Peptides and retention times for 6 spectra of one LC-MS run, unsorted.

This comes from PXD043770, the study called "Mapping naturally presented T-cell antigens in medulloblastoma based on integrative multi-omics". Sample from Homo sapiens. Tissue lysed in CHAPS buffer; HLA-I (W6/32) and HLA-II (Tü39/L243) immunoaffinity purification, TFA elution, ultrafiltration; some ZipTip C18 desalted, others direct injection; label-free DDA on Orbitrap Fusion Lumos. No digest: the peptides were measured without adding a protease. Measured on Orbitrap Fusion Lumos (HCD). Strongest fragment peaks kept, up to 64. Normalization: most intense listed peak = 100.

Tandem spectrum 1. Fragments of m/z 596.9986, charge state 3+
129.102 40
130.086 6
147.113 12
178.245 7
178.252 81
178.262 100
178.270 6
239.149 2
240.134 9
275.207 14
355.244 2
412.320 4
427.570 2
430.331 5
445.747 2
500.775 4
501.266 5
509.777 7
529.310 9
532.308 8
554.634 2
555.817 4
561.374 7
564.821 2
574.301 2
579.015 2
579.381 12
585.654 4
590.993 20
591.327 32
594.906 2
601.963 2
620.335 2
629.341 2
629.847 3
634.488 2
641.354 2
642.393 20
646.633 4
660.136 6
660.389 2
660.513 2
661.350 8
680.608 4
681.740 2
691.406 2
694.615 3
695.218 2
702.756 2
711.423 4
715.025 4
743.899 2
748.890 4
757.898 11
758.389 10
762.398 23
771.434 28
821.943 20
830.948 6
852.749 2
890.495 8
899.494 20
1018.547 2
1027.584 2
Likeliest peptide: RVVSSIEQKTEGAEKK [high, 99%]
Fragment annotation:
129.102 40 y1-18
130.086 6 y1-17
147.113 12 y1
178.245 7 none
178.252 81 none
178.262 100 none
178.270 6 none
239.149 2 b2-17
240.134 9 none
275.207 14 y2
355.244 2 b3
412.320 4 none
427.570 2 none
430.331 5 none
445.747 2 y8(2+)
500.775 4 y9-18(2+)
501.266 5 y9-17(2+)
509.777 7 y9(2+)
529.310 9 b5
532.308 8 y5
554.634 2 none
555.817 4 b10-18(2+)
561.374 7 none
564.821 2 b10(2+)
574.301 2 y10(2+)
579.015 2 none
579.381 12 none
585.654 4 none
590.993 20 parent-18(3+)
591.327 32 parent-17(3+)
594.906 2 none
601.963 2 none
620.335 2 b11-18(2+)
629.341 2 b11(2+)
629.847 3 none
634.488 2 none
641.354 2 none
642.393 20 b6
646.633 4 none
660.136 6 none
660.389 2 none
660.513 2 none
661.350 8 y6
680.608 4 none
681.740 2 none
691.406 2 none
694.615 3 none
695.218 2 none
702.756 2 none
711.423 4 none
715.025 4 none
743.899 2 none
748.890 4 b14-18(2+)
757.898 11 b14(2+)
758.389 10 none
762.398 23 y7
771.434 28 b7
821.943 20 b15(2+)
830.948 6 none
852.749 2 none
890.495 8 y8
899.494 20 b8
1018.547 2 y9
1027.584 2 b9
Eluted at 21.9 min

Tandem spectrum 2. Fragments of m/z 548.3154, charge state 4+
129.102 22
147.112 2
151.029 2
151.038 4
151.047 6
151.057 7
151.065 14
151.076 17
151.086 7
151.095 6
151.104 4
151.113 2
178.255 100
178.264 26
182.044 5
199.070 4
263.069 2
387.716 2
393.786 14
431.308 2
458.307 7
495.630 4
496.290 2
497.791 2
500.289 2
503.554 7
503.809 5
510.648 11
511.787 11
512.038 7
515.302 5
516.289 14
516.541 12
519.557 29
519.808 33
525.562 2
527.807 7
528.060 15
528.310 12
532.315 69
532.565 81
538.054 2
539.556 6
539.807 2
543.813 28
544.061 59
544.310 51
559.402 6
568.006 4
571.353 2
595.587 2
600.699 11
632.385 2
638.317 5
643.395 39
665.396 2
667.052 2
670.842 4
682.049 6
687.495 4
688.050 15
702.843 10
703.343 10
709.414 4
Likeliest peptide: DM(ox)KVRKSSTPEEVKKRKK [high, 99%]
Fragment annotation:
129.102 22 y1-18
147.112 2 y1
151.029 2 none
151.038 4 none
151.047 6 none
151.057 7 none
151.065 14 none
151.076 17 none
151.086 7 none
151.095 6 none
151.104 4 none
151.113 2 none
178.255 100 none
178.264 26 none
182.044 5 none
199.070 4 b2-64
263.069 2 b2
387.716 2 b6(2+)
393.786 14 y6(2+)
431.308 2 y3
458.307 7 y7(2+)
495.630 4 none
496.290 2 none
497.791 2 none
500.289 2 none
503.554 7 none
503.809 5 none
510.648 11 none
511.787 11 none
512.038 7 none
515.302 5 none
516.289 14 none
516.541 12 none
519.557 29 y17(4+)
519.808 33 y17(4+) isotope
525.562 2 none
527.807 7 none
528.060 15 none
528.310 12 none
532.315 69 parent-64(4+)
532.565 81 parent-64(4+) isotope
538.054 2 none
539.556 6 none
539.807 2 none
543.813 28 parent-18(4+)
544.061 59 parent-17(4+)
544.310 51 parent-17(4+) isotope
559.402 6 y4
568.006 4 none
571.353 2 y9(2+)
595.587 2 none
600.699 11 y15(3+)
632.385 2 none
638.317 5 b11(2+)
643.395 39 y16(3+)
665.396 2 y11(2+)
667.052 2 none
670.842 4 none
682.049 6 b17(3+)
687.495 4 y5
688.050 15 none
702.843 10 b12(2+)
703.343 10 b12(2+) isotope
709.414 4 none
Eluted at 12.5 min

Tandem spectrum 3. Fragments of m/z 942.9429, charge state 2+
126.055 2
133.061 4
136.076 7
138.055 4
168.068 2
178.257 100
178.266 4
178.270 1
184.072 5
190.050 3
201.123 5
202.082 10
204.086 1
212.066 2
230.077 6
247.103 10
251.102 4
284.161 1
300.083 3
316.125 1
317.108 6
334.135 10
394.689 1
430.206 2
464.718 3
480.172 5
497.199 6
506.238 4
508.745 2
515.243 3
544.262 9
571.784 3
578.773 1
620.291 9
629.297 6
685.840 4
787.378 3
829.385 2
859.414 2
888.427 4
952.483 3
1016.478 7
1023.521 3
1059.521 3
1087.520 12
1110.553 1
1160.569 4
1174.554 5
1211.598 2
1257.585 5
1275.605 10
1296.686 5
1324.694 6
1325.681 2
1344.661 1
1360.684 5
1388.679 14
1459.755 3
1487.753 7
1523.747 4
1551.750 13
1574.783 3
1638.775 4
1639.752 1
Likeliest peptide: DLPSRM(ox)ATQASTLYSNN [high, 99%]
Fragment annotation:
126.055 2 none
133.061 4 y1
136.076 7 Y immonium
138.055 4 none
168.068 2 none
178.257 100 none
178.266 4 none
178.270 1 none
184.072 5 internal SN-18
190.050 3 none
201.123 5 a2
202.082 10 internal SN
204.086 1 none
212.066 2 none
230.077 6 y2-17
247.103 10 y2
251.102 4 internal YS
284.161 1 none
300.083 3 none
316.125 1 y3-18
317.108 6 y3-17
334.135 10 y3
394.689 1 none
430.206 2 none
464.718 3 none
480.172 5 y4-17
497.199 6 y4
506.238 4 none
508.745 2 b9(2+)
515.243 3 none
544.262 9 b10(2+)
571.784 3 none
578.773 1 b11-18(2+)
620.291 9 none
629.297 6 b12-18(2+)
685.840 4 b13-18(2+)
787.378 3 b7
829.385 2 none
859.414 2 none
888.427 4 b8
952.483 3 b9-64
1016.478 7 b9
1023.521 3 b10-64
1059.521 3 a10
1087.520 12 b10
1110.553 1 b11-64
1160.569 4 none
1174.554 5 b11
1211.598 2 b12-64
1257.585 5 b12-18
1275.605 10 b12
1296.686 5 none
1324.694 6 none
1325.681 2 none
1344.661 1 none
1360.684 5 a13
1388.679 14 b13
1459.755 3 none
1487.753 7 b14-64
1523.747 4 a14
1551.750 13 b14
1574.783 3 b15-64
1638.775 4 b15
1639.752 1 y15-17
Eluted at 45.1 min

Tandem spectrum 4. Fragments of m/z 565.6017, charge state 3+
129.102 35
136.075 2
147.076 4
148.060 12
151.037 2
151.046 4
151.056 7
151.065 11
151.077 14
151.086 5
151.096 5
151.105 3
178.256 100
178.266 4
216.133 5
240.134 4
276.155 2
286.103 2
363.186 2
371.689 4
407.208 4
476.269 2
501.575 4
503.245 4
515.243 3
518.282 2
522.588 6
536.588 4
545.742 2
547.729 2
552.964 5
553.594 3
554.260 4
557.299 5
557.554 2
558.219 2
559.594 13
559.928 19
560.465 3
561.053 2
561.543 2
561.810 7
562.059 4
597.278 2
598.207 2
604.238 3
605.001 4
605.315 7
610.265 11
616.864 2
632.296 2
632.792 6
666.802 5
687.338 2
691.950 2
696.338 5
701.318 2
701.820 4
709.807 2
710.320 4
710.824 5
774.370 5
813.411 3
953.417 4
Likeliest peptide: SSEKAYSEAHEISKE [high, 99%]
Fragment annotation:
129.102 35 none
136.075 2 Y immonium
147.076 4 a2
148.060 12 y1
151.037 2 none
151.046 4 none
151.056 7 none
151.065 11 none
151.077 14 none
151.086 5 none
151.096 5 none
151.105 3 none
178.256 100 none
178.266 4 none
216.133 5 none
240.134 4 none
276.155 2 y2
286.103 2 b3-18
363.186 2 y3
371.689 4 y6(2+)
407.208 4 y7(2+)
476.269 2 y4
501.575 4 none
503.245 4 b5
515.243 3 y9(2+)
518.282 2 none
522.588 6 none
536.588 4 y14(3+)
545.742 2 b10(2+)
547.729 2 none
552.964 5 none
553.594 3 none
554.260 4 none
557.299 5 none
557.554 2 none
558.219 2 none
559.594 13 parent-18(3+)
559.928 19 parent-17(3+)
560.465 3 none
561.053 2 none
561.543 2 none
561.810 7 none
562.059 4 none
597.278 2 none
598.207 2 none
604.238 3 none
605.001 4 none
605.315 7 y5
610.265 11 b11(2+)
616.864 2 none
632.296 2 y11(2+)
632.792 6 none
666.802 5 b12(2+)
687.338 2 y12-18(2+)
691.950 2 none
696.338 5 y12(2+)
701.318 2 b13-18(2+)
701.820 4 none
709.807 2 none
710.320 4 b13(2+)
710.824 5 b13(2+) isotope
774.370 5 b14(2+)
813.411 3 y7
953.417 4 b9
Eluted at 23.9 min

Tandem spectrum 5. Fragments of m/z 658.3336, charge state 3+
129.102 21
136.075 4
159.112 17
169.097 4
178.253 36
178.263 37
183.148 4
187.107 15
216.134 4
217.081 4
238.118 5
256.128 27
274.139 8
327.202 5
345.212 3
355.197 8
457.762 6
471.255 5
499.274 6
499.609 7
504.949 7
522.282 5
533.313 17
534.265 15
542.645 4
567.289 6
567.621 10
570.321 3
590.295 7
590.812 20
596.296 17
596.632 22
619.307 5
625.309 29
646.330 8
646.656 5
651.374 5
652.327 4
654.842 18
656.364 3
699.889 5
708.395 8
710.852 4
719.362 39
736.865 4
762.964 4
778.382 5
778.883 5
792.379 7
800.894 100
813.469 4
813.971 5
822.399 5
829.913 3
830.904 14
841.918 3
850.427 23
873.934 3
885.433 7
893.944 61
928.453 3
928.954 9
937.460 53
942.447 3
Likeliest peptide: VSSVYEQHESTPLRGRQ [high, 99%]
Fragment annotation:
129.102 21 none
136.075 4 Y immonium
159.112 17 a2
169.097 4 b2-18
178.253 36 none
178.263 37 none
183.148 4 none
187.107 15 b2
216.134 4 none
217.081 4 internal ES
238.118 5 none
256.128 27 b3-18
274.139 8 b3
327.202 5 none
345.212 3 none
355.197 8 b4-18
457.762 6 y8(2+)
471.255 5 none
499.274 6 y4-17
499.609 7 none
504.949 7 none
522.282 5 y9(2+)
533.313 17 none
534.265 15 none
542.645 4 none
567.289 6 y14(3+)
567.621 10 y14(3+) isotope
570.321 3 none
590.295 7 none
590.812 20 y10(2+)
596.296 17 y15(3+)
596.632 22 y15(3+) isotope
619.307 5 none
625.309 29 y16(3+)
646.330 8 y11-17(2+)
646.656 5 none
651.374 5 none
652.327 4 parent-18(3+)
654.842 18 y11(2+)
656.364 3 none
699.889 5 none
708.395 8 none
710.852 4 y12-17(2+)
719.362 39 y12(2+)
736.865 4 none
762.964 4 none
778.382 5 none
778.883 5 none
792.379 7 y13-17(2+)
800.894 100 y13(2+)
813.469 4 none
813.971 5 none
822.399 5 none
829.913 3 none
830.904 14 none
841.918 3 y14-17(2+)
850.427 23 y14(2+)
873.934 3 none
885.433 7 y15-17(2+)
893.944 61 y15(2+)
928.453 3 y16-18(2+)
928.954 9 y16-17(2+)
937.460 53 y16(2+)
942.447 3 none
Eluted at 29.5 min

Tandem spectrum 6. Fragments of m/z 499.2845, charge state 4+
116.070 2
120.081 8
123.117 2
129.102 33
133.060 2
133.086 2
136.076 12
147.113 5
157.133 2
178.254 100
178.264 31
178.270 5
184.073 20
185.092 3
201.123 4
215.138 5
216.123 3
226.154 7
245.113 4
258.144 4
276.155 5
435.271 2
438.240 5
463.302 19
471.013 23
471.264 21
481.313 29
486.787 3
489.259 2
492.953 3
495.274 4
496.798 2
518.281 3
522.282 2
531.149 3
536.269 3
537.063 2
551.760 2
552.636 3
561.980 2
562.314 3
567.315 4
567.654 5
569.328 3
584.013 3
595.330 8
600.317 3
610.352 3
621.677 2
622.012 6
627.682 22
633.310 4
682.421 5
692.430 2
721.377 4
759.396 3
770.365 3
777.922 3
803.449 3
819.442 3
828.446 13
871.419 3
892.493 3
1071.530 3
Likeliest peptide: IPKTIEIKSITHDIEEK [high, 99%]
Fragment annotation:
116.070 2 none
120.081 8 none
123.117 2 none
129.102 33 y1-18
133.060 2 none
133.086 2 none
136.076 12 none
147.113 5 y1
157.133 2 none
178.254 100 none
178.264 31 none
178.270 5 none
184.073 20 none
185.092 3 none
201.123 4 none
215.138 5 none
216.123 3 none
226.154 7 none
245.113 4 none
258.144 4 y2-18
276.155 5 y2
435.271 2 none
438.240 5 y11(3+)
463.302 19 none
471.013 23 y16(4+)
471.264 21 y16(4+) isotope
481.313 29 none
486.787 3 none
489.259 2 none
492.953 3 b13(3+)
495.274 4 none
496.798 2 none
518.281 3 y4
522.282 2 none
531.149 3 none
536.269 3 y9(2+)
537.063 2 none
551.760 2 none
552.636 3 y14(3+)
561.980 2 none
562.314 3 none
567.315 4 none
567.654 5 none
569.328 3 internal PKTIE
584.013 3 none
595.330 8 y15(3+)
600.317 3 y10(2+)
610.352 3 none
621.677 2 none
622.012 6 none
627.682 22 y16(3+)
633.310 4 y5
682.421 5 b6
692.430 2 none
721.377 4 y12(2+)
759.396 3 none
770.365 3 y6
777.922 3 y13(2+)
803.449 3 none
819.442 3 y14-18(2+)
828.446 13 y14(2+)
871.419 3 y7
892.493 3 y15(2+)
1071.530 3 y9
Eluted at 47.9 min